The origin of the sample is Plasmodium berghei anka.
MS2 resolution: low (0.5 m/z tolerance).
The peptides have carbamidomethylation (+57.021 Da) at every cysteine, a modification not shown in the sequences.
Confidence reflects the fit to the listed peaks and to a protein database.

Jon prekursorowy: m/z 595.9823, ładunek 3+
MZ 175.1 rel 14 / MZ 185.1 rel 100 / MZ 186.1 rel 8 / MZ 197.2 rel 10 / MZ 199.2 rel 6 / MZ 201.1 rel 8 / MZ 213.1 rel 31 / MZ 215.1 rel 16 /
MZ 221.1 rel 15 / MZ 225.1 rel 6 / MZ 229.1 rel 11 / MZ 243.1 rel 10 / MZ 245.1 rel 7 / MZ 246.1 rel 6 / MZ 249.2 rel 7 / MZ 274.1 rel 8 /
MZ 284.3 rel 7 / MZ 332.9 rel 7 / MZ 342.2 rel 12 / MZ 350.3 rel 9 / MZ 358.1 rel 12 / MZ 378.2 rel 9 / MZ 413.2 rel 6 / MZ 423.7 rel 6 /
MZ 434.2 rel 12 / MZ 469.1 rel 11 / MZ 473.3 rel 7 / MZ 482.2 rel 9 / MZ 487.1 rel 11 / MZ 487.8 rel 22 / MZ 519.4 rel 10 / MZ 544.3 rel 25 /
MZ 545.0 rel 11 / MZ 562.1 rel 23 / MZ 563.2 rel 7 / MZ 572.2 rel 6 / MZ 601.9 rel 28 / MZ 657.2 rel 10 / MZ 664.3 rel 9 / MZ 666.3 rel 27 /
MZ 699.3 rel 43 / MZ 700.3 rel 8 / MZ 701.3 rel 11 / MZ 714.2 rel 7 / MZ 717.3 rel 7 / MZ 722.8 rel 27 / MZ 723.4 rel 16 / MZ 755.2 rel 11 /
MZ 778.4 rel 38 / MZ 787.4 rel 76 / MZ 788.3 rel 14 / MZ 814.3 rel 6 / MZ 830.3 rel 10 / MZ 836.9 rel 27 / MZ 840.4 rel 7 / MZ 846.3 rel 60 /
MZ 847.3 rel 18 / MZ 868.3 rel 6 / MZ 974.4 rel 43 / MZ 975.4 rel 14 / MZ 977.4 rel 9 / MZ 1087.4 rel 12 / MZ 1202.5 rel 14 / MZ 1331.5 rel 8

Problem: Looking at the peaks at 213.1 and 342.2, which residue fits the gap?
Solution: They sit 129.1 apart, and that matches glutamate (E) (residue mass 129.0).

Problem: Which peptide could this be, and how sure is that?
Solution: LVELEDIKFHQCVR
Estimated confidence: 0.99
Other candidates: none

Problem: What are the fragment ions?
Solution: 175.1: y1, 274.1: y2, 434.2: y3, 562.1: y4, 846.3: y6, 423.7: y6^2+, 974.4: y7, 487.8: y7^2+, 1202.5: y9, 601.9: y9^2+, 1331.5: y10, 666.3: y10^2+, 722.8: y11^2+, 482.2: y11^3+, 787.4: y12^2+, 836.9: y13^2+, 213.1: b2, 342.2: b3, 657.2: y10-H2O^2+, 778.4: y12-H2O^2+, 185.1: a2, 350.3: y5^2+ or b6^2+, 544.3: y8^2+ or b9^2+, 699.3: y5 or b6, 1087.4: y8 or b9, 563.2: y4 isotope, 847.3: y6 isotope, 975.4: y7 isotope

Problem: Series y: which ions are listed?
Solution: y1, y2, y3, y4, y6, y7, y9, y10, y11, y12 and y13.

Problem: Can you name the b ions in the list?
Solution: b2 and b3.

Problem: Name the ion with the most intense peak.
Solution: The peak at m/z 185.1 comes from a2, that is, the first 2 residues (LV), charge 1+, minus CO.

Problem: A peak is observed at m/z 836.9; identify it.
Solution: At m/z 836.9 the ion is y13^2+, which denotes the last 13 residues (VELEDIKFHQCVR), charge 2+.